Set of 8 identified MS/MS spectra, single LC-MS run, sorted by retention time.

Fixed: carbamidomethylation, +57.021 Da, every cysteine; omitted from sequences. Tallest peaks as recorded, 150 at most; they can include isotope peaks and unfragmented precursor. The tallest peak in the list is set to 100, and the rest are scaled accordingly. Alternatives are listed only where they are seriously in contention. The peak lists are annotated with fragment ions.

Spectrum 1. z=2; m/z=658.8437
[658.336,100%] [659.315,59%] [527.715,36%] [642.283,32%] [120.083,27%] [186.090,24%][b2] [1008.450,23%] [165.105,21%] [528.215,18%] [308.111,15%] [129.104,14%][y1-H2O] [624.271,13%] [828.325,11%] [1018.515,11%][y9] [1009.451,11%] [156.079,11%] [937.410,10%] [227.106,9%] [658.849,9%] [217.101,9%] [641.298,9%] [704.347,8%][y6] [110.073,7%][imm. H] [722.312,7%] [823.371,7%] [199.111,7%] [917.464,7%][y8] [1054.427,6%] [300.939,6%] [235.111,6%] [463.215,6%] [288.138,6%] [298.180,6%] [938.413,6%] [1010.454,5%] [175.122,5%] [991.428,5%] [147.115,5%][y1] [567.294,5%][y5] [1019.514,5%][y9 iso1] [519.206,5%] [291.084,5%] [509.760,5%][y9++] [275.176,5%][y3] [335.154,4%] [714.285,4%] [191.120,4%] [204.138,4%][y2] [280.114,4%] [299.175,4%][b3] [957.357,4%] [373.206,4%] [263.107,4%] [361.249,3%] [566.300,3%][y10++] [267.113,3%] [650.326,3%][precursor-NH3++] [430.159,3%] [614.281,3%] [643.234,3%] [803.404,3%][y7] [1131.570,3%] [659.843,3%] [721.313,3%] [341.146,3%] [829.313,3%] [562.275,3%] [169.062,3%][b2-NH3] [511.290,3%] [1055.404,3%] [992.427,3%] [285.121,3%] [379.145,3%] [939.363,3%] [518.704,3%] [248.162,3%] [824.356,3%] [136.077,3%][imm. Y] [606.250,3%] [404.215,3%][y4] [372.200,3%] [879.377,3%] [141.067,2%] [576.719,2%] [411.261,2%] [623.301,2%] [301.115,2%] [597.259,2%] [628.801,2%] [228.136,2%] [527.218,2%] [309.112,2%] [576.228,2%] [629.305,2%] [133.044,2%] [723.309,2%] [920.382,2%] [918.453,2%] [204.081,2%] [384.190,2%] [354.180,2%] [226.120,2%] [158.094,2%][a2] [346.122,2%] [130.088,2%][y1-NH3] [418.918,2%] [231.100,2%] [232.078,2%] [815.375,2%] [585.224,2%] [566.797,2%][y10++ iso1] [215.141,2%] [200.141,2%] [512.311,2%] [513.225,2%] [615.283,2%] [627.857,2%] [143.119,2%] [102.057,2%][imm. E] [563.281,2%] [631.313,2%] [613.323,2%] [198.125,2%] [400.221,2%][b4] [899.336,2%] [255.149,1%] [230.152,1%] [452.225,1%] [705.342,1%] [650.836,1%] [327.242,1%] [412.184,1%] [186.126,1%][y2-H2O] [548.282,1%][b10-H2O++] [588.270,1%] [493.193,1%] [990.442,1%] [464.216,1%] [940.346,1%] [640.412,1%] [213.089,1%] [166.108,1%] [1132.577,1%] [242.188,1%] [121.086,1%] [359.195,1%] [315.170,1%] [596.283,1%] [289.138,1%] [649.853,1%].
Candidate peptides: {"ANITNVHYEAGK": "99%"}
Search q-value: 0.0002 | Order not fixed by the main ion series: A1-N2

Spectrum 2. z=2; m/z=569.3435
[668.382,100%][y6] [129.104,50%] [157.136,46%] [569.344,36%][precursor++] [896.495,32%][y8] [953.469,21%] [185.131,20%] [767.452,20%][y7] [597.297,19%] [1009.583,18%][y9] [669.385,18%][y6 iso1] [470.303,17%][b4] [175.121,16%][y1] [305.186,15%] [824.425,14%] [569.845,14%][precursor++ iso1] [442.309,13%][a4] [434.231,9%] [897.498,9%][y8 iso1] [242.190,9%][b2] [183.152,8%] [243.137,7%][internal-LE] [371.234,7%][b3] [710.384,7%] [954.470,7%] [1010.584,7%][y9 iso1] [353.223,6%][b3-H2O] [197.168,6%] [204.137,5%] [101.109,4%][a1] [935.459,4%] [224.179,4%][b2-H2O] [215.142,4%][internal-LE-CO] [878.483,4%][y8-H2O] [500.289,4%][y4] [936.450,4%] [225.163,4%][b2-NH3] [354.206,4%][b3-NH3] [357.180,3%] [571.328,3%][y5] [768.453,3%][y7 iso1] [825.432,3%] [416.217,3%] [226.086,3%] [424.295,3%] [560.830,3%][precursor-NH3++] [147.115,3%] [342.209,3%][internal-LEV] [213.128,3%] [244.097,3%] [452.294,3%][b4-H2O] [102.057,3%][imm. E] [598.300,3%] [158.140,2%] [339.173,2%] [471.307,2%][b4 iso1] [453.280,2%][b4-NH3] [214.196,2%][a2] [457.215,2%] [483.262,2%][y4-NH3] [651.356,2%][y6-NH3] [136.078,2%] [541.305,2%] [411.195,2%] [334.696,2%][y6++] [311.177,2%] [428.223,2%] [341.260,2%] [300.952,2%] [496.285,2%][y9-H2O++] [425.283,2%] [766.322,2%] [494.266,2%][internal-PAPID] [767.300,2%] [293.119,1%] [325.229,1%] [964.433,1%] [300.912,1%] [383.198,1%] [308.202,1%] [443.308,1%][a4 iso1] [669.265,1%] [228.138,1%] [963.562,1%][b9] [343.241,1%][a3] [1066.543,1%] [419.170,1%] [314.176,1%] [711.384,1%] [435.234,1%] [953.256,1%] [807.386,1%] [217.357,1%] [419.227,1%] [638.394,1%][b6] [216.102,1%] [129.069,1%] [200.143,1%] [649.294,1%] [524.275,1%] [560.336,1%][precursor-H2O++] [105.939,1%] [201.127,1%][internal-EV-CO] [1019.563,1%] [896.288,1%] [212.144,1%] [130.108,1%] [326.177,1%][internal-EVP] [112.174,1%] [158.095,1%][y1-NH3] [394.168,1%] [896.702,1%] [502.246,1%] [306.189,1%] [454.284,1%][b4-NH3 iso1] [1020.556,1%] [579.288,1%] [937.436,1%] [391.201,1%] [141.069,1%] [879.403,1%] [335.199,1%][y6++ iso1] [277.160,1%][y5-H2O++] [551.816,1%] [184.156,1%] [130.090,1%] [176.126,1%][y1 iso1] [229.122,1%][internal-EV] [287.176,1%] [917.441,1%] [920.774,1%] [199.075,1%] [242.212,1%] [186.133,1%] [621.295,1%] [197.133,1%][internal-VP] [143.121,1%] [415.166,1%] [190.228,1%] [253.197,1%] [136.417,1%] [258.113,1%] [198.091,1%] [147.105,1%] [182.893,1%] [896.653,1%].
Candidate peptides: {"KLEVPAPIDR": "99%"}
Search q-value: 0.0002 | Organism: Brochothrix thermosphacta | Order not fixed by the main ion series: P7-D9
Probably co-isolated: ALENLYETGK (2+, m/z 569.31): 147.12 y1, 185.13 b2, 204.14 y2, 305.19 y3, 314.18 b3, 428.22 b4, 434.23 y4, 541.31 b5, 597.30 y5, 710.38 y6, 824.43 y7, 953.47 y8

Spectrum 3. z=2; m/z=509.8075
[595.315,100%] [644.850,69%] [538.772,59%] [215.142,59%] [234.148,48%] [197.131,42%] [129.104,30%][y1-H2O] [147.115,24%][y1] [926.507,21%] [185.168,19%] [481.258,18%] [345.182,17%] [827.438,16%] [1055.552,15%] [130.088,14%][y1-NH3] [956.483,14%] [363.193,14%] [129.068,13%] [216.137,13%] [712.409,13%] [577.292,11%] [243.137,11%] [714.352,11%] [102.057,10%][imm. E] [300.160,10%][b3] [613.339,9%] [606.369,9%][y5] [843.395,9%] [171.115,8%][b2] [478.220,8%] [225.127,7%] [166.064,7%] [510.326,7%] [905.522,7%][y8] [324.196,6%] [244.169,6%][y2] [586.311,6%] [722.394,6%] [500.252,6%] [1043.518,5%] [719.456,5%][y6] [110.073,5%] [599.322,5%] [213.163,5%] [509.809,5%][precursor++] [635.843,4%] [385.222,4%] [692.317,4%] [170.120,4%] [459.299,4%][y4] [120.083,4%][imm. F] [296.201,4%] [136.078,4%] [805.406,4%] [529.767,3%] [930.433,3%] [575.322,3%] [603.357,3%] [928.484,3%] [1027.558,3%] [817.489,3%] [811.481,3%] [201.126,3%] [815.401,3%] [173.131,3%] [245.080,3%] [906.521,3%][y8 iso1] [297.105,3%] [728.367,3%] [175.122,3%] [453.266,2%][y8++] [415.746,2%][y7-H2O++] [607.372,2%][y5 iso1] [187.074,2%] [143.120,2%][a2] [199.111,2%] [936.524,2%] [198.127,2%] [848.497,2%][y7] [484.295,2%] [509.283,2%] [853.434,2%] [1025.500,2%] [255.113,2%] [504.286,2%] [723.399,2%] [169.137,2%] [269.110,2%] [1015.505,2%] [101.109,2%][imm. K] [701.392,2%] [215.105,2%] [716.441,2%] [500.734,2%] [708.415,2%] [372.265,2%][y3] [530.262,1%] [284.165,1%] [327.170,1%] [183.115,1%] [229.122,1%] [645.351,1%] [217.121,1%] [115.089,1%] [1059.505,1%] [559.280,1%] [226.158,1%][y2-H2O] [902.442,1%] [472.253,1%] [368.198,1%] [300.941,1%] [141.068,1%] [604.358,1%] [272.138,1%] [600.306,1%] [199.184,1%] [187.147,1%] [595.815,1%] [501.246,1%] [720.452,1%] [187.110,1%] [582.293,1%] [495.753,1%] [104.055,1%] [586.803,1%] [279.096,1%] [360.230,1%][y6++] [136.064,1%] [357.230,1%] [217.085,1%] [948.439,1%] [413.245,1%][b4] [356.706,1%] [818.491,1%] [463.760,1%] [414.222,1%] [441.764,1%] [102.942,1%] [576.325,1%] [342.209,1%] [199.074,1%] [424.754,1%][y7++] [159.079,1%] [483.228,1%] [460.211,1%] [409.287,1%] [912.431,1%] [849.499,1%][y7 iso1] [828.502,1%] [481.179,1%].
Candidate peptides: {"LGELFSKPK": "90%"}
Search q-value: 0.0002 | Organism: Brochothrix thermosphacta | Order not fixed by the main ion series: none

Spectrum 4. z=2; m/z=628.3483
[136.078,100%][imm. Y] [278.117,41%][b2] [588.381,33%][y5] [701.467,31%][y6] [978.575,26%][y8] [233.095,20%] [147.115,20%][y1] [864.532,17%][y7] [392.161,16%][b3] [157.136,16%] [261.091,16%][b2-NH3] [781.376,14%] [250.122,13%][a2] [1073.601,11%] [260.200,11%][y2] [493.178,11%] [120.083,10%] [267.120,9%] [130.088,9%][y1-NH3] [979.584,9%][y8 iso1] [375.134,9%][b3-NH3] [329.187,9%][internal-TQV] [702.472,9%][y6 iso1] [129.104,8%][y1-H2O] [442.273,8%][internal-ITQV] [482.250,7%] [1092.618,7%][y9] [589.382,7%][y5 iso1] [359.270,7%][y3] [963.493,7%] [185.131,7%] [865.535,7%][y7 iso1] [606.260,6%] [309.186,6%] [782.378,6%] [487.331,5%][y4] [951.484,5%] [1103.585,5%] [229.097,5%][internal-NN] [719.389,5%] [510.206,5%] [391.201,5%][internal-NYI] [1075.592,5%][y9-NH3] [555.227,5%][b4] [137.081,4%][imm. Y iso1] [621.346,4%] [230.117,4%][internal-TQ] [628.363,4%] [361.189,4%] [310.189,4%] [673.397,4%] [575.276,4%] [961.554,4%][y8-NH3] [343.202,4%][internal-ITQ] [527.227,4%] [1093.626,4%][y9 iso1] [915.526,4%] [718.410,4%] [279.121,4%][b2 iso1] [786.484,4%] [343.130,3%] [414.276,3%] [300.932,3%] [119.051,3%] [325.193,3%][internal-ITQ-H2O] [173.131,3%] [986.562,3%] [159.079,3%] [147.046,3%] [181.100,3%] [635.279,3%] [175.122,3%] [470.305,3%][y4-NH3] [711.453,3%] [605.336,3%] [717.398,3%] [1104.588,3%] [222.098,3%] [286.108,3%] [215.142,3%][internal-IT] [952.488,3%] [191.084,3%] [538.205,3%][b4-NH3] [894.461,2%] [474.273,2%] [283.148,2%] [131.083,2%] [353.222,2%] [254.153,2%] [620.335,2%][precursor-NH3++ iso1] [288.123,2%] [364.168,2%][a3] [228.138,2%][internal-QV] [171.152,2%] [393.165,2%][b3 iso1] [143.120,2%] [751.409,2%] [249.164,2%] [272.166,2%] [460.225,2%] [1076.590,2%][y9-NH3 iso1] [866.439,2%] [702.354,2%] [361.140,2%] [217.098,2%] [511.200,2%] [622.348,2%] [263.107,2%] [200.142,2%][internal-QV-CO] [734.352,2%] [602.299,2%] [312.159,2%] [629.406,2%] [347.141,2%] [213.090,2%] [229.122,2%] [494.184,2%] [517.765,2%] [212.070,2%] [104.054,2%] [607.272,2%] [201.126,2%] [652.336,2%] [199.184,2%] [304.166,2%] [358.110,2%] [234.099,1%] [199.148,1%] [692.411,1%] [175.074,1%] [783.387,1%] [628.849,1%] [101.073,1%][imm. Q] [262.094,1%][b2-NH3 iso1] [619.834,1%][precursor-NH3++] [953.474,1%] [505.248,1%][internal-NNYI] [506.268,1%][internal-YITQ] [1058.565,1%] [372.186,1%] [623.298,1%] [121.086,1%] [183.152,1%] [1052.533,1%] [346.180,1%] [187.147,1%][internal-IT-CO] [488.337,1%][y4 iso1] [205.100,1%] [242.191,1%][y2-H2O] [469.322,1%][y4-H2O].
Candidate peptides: {"YNNYITQVIK": "99%"}
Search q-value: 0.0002 | Order not fixed by the main ion series: none
Probably co-isolated: DSTGICFIGER (2+, m/z 627.80): 175.12 y1, 304.17 y2, 361.14 b4, 361.19 y3, 474.27 y4, 621.35 y5, 781.38 y6, 894.46 y7, 951.48 y8, 1052.53 y9

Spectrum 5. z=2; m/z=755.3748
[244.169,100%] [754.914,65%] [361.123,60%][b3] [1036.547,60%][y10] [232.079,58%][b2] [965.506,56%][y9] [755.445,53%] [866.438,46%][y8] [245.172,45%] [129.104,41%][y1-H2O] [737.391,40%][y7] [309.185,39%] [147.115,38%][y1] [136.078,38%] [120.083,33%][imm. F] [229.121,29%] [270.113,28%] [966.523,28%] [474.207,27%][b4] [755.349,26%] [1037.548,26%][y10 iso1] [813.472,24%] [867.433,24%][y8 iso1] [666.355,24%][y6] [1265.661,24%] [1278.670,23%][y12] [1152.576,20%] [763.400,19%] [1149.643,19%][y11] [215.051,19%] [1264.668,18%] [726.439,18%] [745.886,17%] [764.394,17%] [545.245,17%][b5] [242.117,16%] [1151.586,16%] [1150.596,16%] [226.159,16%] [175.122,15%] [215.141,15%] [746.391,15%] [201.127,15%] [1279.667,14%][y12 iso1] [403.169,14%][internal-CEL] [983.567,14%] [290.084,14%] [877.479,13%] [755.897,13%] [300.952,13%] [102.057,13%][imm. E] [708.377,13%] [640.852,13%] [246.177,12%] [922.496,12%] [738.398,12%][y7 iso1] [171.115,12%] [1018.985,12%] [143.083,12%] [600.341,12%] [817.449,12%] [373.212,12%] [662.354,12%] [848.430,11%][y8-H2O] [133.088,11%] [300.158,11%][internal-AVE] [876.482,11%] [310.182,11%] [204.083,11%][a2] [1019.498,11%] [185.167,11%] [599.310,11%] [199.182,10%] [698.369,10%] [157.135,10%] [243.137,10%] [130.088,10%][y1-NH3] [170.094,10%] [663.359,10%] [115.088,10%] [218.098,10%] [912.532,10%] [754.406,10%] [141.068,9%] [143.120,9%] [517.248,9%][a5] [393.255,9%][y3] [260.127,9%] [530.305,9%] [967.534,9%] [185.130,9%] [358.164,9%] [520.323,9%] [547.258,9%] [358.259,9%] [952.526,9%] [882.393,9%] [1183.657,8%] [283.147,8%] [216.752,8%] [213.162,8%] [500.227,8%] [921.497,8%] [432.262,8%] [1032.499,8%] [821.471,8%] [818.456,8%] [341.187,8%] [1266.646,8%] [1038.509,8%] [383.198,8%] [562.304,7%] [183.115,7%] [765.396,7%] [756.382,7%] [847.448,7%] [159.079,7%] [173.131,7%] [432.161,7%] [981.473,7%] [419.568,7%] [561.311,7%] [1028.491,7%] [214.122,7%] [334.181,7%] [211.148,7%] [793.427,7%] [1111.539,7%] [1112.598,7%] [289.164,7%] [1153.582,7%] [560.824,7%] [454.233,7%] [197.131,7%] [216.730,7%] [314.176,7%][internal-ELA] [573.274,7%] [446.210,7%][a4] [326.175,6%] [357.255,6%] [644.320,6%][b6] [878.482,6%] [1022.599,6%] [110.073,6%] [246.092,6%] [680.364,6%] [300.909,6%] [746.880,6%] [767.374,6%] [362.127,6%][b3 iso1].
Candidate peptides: {"ACELAVEAGTDFVK": "99%"}
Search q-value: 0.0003 | Organism: Brochothrix thermosphacta | Order not fixed by the main ion series: A1-C2, G9-D11, F12-V13

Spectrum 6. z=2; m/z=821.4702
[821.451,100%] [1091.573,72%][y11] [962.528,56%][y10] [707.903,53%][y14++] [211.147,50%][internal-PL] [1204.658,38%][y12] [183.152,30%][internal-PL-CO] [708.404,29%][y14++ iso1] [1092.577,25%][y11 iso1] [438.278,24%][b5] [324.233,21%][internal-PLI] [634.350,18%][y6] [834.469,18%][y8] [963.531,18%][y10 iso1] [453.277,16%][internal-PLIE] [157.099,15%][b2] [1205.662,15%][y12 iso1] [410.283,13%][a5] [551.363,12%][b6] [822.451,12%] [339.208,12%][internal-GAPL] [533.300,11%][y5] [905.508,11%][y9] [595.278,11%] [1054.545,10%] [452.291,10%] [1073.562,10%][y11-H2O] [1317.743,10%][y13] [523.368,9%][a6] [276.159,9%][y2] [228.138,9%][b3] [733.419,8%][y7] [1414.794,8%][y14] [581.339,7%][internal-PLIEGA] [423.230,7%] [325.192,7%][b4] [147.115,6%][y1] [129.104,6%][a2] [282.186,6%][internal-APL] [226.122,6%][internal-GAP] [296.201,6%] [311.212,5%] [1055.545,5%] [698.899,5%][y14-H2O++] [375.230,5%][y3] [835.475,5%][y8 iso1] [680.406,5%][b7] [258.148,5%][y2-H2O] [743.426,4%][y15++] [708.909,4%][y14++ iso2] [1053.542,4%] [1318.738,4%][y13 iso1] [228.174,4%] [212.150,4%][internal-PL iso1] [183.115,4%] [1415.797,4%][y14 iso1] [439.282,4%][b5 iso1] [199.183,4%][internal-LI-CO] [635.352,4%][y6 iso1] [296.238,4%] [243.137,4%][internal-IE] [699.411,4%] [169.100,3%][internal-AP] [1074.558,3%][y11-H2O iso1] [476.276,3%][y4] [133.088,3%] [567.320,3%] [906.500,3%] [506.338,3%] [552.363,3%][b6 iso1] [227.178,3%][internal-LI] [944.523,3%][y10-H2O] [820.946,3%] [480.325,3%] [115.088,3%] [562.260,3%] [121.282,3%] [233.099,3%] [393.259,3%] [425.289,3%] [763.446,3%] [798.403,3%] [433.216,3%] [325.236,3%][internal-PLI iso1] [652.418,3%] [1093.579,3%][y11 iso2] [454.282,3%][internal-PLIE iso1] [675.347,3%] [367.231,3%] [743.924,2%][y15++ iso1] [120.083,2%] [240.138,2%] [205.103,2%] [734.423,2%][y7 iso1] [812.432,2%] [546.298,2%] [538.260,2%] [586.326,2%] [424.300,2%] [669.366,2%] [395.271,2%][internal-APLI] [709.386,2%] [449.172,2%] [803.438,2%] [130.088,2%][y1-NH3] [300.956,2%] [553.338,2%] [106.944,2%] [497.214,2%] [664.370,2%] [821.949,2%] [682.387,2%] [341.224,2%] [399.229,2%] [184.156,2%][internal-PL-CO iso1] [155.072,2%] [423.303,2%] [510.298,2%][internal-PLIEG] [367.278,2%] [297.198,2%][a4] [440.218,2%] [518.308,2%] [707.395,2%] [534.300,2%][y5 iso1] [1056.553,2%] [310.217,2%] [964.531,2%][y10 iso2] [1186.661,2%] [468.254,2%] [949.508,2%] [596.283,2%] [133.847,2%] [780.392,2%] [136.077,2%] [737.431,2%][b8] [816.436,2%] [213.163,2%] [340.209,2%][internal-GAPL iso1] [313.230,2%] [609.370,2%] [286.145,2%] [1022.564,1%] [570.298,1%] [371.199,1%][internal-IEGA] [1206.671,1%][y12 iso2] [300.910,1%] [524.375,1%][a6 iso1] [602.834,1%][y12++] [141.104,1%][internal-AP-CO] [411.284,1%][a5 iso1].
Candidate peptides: {"VGAPLIEGATVTGTVEK": "99%"}
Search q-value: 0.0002 | Organism: Brochothrix thermosphacta | Order not fixed by the main ion series: V1-G2

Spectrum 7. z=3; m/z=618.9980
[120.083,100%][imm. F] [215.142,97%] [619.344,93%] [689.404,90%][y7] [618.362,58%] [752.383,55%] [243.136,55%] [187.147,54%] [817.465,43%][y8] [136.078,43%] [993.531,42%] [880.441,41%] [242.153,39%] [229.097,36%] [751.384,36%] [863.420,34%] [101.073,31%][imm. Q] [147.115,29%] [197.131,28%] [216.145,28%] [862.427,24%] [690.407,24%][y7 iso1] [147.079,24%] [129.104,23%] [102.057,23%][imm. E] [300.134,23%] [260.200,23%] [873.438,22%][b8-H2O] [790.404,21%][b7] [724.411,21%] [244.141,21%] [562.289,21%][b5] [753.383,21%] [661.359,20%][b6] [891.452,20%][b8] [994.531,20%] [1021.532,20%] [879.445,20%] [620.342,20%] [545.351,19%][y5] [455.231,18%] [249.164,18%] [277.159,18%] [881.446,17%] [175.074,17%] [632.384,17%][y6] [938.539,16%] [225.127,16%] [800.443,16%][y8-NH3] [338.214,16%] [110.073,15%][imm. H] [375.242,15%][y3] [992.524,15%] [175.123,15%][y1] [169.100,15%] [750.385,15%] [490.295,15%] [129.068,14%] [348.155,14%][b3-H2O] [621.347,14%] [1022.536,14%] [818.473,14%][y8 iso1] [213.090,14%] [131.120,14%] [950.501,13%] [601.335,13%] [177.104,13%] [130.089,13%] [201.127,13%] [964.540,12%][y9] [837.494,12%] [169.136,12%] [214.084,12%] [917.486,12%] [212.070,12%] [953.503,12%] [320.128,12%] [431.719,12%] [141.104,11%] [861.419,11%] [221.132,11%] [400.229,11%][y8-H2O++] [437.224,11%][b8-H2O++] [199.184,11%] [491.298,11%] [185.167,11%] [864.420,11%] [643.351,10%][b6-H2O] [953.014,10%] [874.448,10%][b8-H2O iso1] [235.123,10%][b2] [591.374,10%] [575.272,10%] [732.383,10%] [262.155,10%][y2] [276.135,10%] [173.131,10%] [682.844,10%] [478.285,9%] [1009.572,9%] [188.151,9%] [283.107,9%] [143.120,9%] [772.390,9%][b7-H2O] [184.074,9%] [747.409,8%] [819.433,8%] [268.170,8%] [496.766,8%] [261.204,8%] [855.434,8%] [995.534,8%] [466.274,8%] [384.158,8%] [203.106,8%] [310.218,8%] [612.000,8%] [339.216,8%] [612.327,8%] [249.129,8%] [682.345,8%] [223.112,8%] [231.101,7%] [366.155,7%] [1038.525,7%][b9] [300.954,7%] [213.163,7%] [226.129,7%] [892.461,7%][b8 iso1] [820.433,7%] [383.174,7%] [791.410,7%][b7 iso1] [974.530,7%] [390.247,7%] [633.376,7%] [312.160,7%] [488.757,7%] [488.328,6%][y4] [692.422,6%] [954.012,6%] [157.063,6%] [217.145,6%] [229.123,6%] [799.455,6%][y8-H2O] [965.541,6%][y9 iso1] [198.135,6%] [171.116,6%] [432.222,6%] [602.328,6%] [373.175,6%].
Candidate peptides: {"HPMPVVETFQGSGIISR": "99%"}
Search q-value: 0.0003 | Order not fixed by the main ion series: H1-P2, M3-V5

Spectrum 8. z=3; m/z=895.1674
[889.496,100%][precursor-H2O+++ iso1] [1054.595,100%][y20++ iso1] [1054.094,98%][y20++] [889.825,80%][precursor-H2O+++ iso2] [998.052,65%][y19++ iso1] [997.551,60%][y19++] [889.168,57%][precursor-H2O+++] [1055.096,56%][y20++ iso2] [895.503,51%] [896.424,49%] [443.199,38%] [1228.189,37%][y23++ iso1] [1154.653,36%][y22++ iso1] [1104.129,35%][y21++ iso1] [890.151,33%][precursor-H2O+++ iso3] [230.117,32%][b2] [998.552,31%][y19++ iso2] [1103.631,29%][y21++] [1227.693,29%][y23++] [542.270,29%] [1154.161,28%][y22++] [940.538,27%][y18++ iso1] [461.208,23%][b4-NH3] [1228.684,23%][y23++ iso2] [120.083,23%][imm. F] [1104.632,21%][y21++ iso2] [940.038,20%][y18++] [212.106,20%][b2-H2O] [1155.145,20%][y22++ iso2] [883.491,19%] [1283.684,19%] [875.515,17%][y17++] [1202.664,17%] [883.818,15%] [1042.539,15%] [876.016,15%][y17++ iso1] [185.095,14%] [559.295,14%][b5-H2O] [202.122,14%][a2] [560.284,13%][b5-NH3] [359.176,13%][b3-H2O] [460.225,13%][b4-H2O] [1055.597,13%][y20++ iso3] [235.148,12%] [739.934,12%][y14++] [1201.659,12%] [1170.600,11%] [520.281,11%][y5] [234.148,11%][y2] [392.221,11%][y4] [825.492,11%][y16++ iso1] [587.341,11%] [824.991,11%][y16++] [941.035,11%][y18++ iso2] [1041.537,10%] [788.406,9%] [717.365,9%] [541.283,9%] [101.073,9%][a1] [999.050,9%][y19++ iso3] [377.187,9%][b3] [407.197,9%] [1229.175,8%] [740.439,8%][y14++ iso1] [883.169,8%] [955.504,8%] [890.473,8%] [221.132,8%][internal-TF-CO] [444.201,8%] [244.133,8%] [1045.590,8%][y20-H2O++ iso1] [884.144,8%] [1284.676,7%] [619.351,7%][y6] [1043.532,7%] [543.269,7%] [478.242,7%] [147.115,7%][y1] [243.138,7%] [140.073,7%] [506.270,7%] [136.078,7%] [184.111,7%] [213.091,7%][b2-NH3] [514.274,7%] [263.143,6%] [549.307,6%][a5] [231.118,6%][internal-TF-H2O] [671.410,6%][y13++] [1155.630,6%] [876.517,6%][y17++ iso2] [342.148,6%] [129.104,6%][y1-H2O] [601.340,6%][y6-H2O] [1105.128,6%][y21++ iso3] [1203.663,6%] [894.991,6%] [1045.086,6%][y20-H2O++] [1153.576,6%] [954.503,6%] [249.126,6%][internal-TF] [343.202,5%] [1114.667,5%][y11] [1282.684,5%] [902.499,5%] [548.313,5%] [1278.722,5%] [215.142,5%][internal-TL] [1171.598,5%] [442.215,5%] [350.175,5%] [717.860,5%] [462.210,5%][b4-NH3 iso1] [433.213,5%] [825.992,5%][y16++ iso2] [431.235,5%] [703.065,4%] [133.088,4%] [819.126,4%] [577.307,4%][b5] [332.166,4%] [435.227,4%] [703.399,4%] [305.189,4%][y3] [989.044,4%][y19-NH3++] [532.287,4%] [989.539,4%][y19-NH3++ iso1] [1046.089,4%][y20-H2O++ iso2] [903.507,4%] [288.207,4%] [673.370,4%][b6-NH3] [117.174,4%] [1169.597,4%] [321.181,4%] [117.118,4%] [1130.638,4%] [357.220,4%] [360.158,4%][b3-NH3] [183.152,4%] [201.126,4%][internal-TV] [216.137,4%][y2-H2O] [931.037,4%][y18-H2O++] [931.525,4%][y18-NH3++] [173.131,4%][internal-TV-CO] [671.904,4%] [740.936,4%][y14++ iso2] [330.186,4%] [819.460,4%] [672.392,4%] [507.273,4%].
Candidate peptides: {"QTFTVIDETGIHARPATLLVQSASK": "99%"}
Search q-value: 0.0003 | Organism: Brochothrix thermosphacta | Order not fixed by the main ion series: Q1-T2, G10-I11, A13-R14, P15-L19
Probably co-isolated: VYSGVLQSGSYVLNSSK (2+, m/z 894.47): 263.14 b2, 321.18 y3, 350.18 b3, 407.20 b4, 435.23 y4, 506.27 b5, 548.31 y5, 954.50 y9, 1041.54 y10, 1169.60 y11, 1282.68 y12

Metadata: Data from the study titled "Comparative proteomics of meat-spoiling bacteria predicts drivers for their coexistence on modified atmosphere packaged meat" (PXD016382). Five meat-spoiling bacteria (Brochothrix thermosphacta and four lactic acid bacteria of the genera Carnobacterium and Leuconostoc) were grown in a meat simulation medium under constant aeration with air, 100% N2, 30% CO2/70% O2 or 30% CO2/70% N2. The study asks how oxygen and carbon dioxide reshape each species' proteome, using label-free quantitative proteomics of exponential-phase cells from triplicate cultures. Experimental condition: material: bacterial cells; medium: meat simulation medium; time: exponential growth phase. Enzymatic digestion was performed using trypsin. Data were collected with HCD fragmentation on Q Exactive HF-X.